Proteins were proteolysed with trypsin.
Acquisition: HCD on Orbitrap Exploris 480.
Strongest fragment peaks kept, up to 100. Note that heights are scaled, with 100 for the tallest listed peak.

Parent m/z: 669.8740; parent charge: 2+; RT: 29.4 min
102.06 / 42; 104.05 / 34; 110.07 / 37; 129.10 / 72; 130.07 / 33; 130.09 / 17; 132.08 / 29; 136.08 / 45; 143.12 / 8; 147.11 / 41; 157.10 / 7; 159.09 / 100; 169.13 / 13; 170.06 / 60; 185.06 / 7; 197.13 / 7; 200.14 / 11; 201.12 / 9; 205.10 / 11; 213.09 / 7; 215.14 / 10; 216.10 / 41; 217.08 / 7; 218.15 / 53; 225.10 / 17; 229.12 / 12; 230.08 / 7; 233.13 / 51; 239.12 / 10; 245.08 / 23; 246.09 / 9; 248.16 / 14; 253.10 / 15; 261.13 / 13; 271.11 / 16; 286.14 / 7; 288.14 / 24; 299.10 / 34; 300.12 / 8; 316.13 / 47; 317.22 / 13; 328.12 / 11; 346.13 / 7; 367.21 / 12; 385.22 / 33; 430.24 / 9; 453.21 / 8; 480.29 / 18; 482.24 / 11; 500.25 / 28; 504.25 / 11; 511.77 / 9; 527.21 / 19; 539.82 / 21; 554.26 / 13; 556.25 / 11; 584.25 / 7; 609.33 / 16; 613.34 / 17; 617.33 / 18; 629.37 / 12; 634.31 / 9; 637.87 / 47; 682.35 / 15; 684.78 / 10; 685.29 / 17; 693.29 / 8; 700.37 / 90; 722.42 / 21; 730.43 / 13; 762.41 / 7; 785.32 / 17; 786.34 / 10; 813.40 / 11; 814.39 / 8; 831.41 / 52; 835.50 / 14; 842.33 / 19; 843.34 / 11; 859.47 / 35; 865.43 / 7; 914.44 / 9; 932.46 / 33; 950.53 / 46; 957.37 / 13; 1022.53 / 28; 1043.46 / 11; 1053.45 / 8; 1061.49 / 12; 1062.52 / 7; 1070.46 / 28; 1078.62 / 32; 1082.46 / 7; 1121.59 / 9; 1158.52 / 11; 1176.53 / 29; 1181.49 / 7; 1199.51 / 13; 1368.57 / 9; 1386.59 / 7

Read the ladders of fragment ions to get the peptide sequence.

At charge 2+, a precursor m/z of 669.8740 gives a neutral mass of 1337.733 Da.

y series | from C-terminus | start H2O + H+ (19.018):
y1 147.11: +128.09 = K
y2 218.15: +71.04 = A
y3 317.22: +99.07 = V
y4 480.29: +163.07 = Y
y5 609.33: +129.04 = E
y6 722.42: +113.09 = L/I
y7 835.50: +113.08 = L/I
y8 950.53: +115.03 = D
y9 1078.62: +128.09 = K
From the end of the y ladder to the whole peptide (MH+): 260.12 = a gap that fits L/I + M(+15.99), or P + Y (order open)

b series | from N-terminus | start H+ (1.007):
b2 261.13: +260.12 = a gap that fits L/I + M(+15.99), or P + Y (order open)
b4 504.25: +243.12 = a gap that fits D + K, or G + W, or R + S (order open)
b5 617.33: +113.08 = L/I
b6 730.43: +113.10 = L/I
b7 859.47: +129.04 = E
b8 1022.53: +163.06 = Y
b9 1121.59: +99.06 = V
Beyond the last b ion, up to the whole peptide (MH+, less water): 199.14 = a gap that fits A + K (order open)

These singly charged ions give only part of the sequence: [260.12 Da]KDLLEYVAK. Leu and Ile weigh the same, so both are written L.

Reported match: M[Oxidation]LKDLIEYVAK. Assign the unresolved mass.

The gap of 260.12 is M[Oxidation]L, calculated 260.119.
Whole peptide: calculated 1337.726 Da, measured 1337.733.

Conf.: 0.99
Marked peaks:
E immonium	102.06
M immonium	104.05
y1-H2O	129.10
y1-NH3	130.09
Y immonium	136.08
y1	147.11
b2-CH4SO	197.13
y2-H2O	200.14
y2-NH3	201.12
y2	218.15
a2	233.13
b2	261.13
y3	317.22
b7++	430.24
y4	480.29
b4	504.25
b8++	511.77
y9++	539.82
y5	609.33
b5	617.33
precursor-CH4SO++	637.87
y6	722.42
b6	730.43
y7	835.50
b7	859.47
y8	950.53
b8	1022.53
y9	1078.62
b9	1121.59
Probably co-isolated: WEIDPSHAYNDGIDETMSIDHTK (4+), giving y2 248.16, b2 316.13, y3 385.22, y4 500.25, y5 613.34, y6 700.37, y7 831.41, y8 932.46, y10 1176.53